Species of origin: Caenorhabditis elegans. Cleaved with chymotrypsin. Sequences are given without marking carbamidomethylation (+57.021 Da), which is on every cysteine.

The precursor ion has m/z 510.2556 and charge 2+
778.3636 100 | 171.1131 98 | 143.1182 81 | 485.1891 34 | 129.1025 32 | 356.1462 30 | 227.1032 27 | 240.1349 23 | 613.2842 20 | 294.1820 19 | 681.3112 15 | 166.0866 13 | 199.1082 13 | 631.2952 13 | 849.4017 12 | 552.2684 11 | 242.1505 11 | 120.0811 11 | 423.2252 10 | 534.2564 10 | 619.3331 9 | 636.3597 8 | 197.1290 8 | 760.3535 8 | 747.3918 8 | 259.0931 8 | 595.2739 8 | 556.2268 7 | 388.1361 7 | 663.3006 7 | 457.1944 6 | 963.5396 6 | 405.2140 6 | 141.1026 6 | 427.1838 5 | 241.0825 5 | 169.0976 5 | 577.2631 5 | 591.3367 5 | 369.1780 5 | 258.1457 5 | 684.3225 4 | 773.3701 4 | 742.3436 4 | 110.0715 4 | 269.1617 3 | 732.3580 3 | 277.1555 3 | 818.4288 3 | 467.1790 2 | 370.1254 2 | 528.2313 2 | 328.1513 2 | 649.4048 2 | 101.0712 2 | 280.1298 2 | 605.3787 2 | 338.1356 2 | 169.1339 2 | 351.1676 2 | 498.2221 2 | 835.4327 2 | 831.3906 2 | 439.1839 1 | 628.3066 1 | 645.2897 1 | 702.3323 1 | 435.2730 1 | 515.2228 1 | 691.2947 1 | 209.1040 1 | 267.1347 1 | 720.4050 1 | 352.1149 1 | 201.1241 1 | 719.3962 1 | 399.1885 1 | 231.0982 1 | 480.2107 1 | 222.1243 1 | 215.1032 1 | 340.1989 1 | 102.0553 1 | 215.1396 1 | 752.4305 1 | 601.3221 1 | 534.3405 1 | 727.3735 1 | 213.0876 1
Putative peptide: GLAPEEEKF (99%)
Modified residues: none; Precursor error: -0.5 ppm; Matched intensity: 76%; Bond coverage: 7 of 8; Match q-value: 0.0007; Source protein: Mitochondrial carrier (mtch-1, H2KYJ5); Location: 12-20; Observed mass: 1018.497 Da; Residues the ladder does not order: G1-L2
Peaks accounted for: y1 (166.0866), y2 (294.1820), y3 (423.2252), y4 (552.2684), y5 (681.3112), y6 (778.3636), y7 (849.4017), b2 (171.1131), b3 (242.1505), y2-NH3 (277.1555), y3-H2O (405.2140), y4-H2O (534.2564), y5-H2O (663.3006), y6-H2O (760.3535), y7-H2O (831.3906), a2 (143.1182), internal AP-CO (141.1026), internal AP (169.0976), internal PE-CO (199.1082), internal PE (227.1032), internal EE-CO (231.0982), internal EK-H2O (240.1349), internal EE-H2O (241.0825), internal EK (258.1457), internal EE (259.0931), internal PEE-H2O (338.1356), internal PEE (356.1462), internal EEE-H2O (370.1254), internal EEE (388.1361), internal APEE (427.1838), internal PEEE (485.1891), internal PEEEK (613.2842), E immonium (102.0553), F immonium (120.0811)